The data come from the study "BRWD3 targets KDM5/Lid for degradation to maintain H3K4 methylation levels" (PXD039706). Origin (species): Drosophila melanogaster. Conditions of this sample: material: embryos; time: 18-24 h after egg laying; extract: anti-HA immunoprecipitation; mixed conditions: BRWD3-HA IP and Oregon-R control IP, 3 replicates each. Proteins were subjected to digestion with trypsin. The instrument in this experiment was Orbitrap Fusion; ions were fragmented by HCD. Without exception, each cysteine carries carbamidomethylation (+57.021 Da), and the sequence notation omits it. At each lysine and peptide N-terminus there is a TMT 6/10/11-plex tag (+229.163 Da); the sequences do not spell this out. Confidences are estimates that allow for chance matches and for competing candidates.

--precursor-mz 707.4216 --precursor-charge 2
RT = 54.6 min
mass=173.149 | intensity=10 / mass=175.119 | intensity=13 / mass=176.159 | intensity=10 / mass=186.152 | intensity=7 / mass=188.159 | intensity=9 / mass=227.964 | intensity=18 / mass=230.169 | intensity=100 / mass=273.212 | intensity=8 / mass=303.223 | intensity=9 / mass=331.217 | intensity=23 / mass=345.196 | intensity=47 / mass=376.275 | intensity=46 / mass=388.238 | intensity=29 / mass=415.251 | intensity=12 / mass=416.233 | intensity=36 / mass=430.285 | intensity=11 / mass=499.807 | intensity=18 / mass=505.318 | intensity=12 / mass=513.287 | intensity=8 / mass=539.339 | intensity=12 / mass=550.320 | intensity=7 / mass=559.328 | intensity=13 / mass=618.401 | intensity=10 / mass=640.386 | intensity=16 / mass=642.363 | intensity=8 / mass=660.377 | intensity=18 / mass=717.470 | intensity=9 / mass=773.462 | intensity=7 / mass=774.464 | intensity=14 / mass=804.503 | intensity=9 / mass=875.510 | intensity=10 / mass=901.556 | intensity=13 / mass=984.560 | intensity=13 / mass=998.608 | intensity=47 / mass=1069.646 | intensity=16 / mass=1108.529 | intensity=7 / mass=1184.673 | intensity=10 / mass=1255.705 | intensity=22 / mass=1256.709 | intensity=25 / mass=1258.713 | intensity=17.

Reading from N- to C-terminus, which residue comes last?
Lysine (K).

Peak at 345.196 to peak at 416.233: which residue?
Difference 71.037, in line with alanine (A) (residue mass 71.037).

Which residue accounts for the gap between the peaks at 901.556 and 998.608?
The residue matching the gap of 97.052 is proline (P), residue mass 97.053.

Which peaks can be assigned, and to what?
mz,ion
230.169,whole tag
345.196,b1
376.275,y1
388.238,a2
416.233,b2
499.807,y7++
505.318,y2
513.287,b3
618.401,y3
717.470,y4
804.503,y5
901.556,y6
998.608,y7
1069.646,y8

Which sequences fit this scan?
#1 DAPPSVLEK [99%]

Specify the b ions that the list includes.
b1, b2 and b3.

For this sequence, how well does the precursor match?
The expected m/z is 707.4213, making the error +0.4 ppm.

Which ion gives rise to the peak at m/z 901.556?
What appears at m/z 901.556 is y6, namely the last 6 residues (PSVLEK), charge 1+.

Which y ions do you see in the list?
y1, y2, y3, y4, y5, y6, y7 and y8.